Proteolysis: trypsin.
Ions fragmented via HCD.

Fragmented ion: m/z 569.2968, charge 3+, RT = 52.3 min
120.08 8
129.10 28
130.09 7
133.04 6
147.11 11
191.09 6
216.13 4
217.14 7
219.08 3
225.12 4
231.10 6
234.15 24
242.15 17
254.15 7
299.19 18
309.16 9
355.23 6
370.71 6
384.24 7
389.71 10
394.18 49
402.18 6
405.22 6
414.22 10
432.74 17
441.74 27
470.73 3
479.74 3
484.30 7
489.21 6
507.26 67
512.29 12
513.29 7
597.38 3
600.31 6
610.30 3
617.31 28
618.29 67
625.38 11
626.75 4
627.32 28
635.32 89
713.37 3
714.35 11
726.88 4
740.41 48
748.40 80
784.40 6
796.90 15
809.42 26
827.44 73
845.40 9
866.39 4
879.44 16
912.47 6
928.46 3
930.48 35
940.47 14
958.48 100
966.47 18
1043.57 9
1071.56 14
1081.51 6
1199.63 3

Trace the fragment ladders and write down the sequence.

The precursor ion at m/z 569.2968 carries charge 3+, so its neutral mass is 1704.869 Da.

Beginning at water plus a proton (19.018), read the y ions from the C-terminus:
y1 147.11: +128.09 = K
y2 234.15: +87.04 = S
y3 394.18: +160.03 = C(+57.02)
y4 507.26: +113.08 = L/I
y5 635.32: +128.06 = Q
y6 748.40: +113.08 = L/I
y7 879.44: +131.04 = M
y8 966.47: +87.03 = S
y9 1081.51: +115.04 = D
From the last y ion to the whole peptide (MH+): 624.37 = residues left unassigned

The b series goes from the N-terminus, and its starting value is a proton (1.007):
b ion 384.24: +383.23 = residues left unassigned
b ion 512.29: +128.05 = Q
b ion 625.38: +113.09 = L/I
b ion 740.41: +115.03 = D
b ion 827.44: +87.03 = S
b ion 958.48: +131.04 = M
b ion 1071.56: +113.08 = L/I
b ion 1199.63: +128.07 = Q

Combined: {383.23}QLDSMLQLC[Carbamidomethyl]SK. These steps give only the mass of each gap. L stands for leucine or isoleucine, which have the same mass.

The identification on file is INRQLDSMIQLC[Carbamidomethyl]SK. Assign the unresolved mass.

383.23: INR, 383.228 by calculation
Peptide mass: 1704.865 Da (calculated).

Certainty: confident, 99%
Peak assignments:
958.48  b8
635.32  y5
748.40  y6
827.44  b7
618.29  y5-NH3
507.26  y4
394.18  y3
740.41  b6
930.48  a8
617.31  y5-H2O
129.10  y1-H2O
809.42  b7-H2O
234.15  y2
966.47  y8
242.15  int. QL
879.44  y7
796.90  y13++
1071.56  b9
940.47  b8-H2O
512.29  b4
147.11  y1
625.38  b5
414.22  b7++
1043.57  a9
309.16  y5-H2O++
130.09  y1-NH3
484.30  a4
384.24  b3
1081.51  y9
191.09  int. SM-CO
370.71  b6++
402.18  int. QLC[Carbamidomethyl]
405.22  b7-H2O++
133.04  C(cam) immonium
355.23  int. IQL
489.21  int. QLC[Carbamidomethyl]S
216.13  y2-H2O
597.38  a5
219.08  int. SM
479.74  b8++
470.73  b8-H2O++
1199.63  b10